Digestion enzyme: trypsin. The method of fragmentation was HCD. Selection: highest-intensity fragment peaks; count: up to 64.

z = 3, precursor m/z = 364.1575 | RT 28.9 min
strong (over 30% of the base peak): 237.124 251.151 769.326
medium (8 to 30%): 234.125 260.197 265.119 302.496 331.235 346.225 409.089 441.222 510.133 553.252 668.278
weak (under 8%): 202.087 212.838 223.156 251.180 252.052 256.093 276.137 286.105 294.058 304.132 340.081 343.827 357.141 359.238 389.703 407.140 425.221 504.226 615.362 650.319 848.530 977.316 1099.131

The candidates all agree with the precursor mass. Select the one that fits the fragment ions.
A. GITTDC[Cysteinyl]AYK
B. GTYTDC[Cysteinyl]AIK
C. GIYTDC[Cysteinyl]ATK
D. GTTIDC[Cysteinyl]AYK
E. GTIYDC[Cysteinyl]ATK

B, namely GTYTDC[Cysteinyl]AIK.

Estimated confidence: very likely, 90%
Matched peaks:
y6 769.326
y5 668.278
y2 260.197
y4 553.252
y3 331.235
int(TDC[Cysteinyl]A) 510.133
int(DC[Cysteinyl]A) 409.089
b3-H2O 304.132